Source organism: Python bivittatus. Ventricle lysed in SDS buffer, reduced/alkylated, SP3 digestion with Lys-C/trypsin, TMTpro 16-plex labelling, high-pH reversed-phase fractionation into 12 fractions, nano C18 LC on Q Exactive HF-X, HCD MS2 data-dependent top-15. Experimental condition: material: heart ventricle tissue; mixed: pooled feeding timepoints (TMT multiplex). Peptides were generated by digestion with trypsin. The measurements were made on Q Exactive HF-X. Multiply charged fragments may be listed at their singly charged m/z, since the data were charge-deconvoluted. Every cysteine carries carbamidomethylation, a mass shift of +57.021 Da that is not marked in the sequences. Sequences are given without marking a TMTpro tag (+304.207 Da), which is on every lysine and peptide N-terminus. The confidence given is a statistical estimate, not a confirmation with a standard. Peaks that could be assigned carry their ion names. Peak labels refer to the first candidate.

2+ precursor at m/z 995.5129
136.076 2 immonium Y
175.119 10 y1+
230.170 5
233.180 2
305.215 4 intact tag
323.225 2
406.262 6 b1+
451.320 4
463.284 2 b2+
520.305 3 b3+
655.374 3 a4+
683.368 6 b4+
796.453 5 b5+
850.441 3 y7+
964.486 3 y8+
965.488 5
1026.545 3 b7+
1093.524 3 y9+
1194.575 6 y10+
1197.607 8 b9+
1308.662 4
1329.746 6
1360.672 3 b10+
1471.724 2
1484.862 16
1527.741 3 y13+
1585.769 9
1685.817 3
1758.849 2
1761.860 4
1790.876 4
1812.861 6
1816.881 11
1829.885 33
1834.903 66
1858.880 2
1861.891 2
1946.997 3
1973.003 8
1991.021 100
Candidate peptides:
#1 TGGYLTENGYVNLER - confident
Elemental formula: C81[13C]7H137N21[15N]2O29 | Precursor mass error: -0.8 ppm | Share of listed intensity explained: 20% | Cleavages seen: 11 of 14 | Order not fixed by the main ion series: V11-E14